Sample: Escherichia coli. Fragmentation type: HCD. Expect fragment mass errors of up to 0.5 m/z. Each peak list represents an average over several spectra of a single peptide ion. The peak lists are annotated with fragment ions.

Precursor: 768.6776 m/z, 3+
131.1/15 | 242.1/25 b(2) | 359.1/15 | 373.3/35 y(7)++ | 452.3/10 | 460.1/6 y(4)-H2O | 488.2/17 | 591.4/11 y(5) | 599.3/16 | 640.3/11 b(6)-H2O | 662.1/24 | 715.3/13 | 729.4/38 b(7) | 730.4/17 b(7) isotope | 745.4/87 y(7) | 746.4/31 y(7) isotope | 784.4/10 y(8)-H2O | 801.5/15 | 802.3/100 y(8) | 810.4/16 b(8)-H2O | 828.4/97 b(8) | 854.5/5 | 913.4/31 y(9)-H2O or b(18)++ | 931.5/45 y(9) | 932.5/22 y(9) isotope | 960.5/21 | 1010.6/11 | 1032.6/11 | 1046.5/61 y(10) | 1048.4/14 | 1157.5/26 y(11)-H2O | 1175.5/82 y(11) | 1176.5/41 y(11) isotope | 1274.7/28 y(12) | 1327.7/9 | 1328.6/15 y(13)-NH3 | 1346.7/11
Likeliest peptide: LQEDDGAVMAVEDEGPGIDESK 0.90
PTMs: none | Chemical formula: C94H150N24O41S | Calculated mass: 2303.0111 Da | Share of listed intensity explained: 80% | Protein: Sensor protein BasS (basS, P30844)